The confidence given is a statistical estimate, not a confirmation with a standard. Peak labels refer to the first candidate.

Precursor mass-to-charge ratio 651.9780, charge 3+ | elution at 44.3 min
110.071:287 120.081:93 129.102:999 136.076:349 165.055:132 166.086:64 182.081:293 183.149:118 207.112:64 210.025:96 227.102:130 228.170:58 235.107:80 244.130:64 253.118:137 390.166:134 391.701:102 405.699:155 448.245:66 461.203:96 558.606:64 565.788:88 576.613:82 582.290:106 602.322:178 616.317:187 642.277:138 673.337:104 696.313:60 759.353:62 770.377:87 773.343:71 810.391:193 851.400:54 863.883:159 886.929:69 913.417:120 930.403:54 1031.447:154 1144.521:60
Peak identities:
- y1, 182.08
- y2, 253.12
- y5, 642.28
- y6, 770.38
- y7, 930.40
- y8, 1031.45
- y14^2, 863.88
- y15^2, 913.42
- b2, 228.17
- b6, 673.34
- b7, 810.39
- b7^2, 405.70
- b14^2, 851.40
- b15^2, 886.93
- y2-18, 235.11
- internal PE, 227.10
- internal PEY, 390.17
- internal PEYA, 461.20
- H immonium, 110.07
- Y immonium, 136.08
Possible sequences:
1. KVGEVC(+57.02)HITC(+57.02)KPEYAY, probability 99%
Chemical formula: C86H132N22O26S2
Error: -0.1 ppm
Intensity explained: 51%
Bond coverage: 10 of 15
Species: Homo sapiens
Precursor neutral mass: 1952.912 Da
Specificity: one end was not made by the enzyme
Residues whose order the peaks leave open: G3-C6, P12-Y14

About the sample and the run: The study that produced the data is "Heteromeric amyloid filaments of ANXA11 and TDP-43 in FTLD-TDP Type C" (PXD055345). Sample source (organism): Homo sapiens. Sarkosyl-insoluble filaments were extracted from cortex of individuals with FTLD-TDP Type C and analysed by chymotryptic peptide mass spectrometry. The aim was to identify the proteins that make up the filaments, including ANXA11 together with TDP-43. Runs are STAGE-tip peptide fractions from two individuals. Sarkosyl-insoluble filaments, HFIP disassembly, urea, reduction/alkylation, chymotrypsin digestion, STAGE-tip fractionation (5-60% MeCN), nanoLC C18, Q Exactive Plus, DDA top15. Sample conditions: material: prefrontal cortex, sarkosyl-insoluble filament extract; clinical group: FTLD-TDP type C; extract: sarkosyl-insoluble, chymotrypsin digest; fraction: 3. Enzyme: chymotrypsin. Which instrument and fragmentation? Q Exactive Plus and HCD.